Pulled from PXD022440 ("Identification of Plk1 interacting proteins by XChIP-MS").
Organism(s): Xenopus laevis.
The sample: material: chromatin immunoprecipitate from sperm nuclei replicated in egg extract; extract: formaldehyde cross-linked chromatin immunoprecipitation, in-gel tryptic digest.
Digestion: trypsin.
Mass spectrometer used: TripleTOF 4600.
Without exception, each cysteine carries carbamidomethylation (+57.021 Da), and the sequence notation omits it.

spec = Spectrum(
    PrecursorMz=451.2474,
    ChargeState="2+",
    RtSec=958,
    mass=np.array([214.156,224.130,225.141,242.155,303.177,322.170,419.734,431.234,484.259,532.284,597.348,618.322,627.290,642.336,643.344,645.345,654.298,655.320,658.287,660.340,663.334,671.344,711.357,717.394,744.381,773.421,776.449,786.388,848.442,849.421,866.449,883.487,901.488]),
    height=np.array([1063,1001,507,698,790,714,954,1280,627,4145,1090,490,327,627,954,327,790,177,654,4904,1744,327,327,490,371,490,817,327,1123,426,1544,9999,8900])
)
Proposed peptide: QIQTQQR, probability 99%
Mods: none | Elemental formula: C36H64N14O13 | Theoretical neutral mass: 900.4777 Da | Precursor error: +2.8 ppm | Matched intensity: 45% | Order not fixed by the main ion series: Q6-R7
Labelled peaks: 214.156 (a2), 303.177 (y2), 431.234 (y3), 532.284 (y4), 642.336 (y5-H2O), 660.340 (y5), 773.421 (y6), 901.488 (p)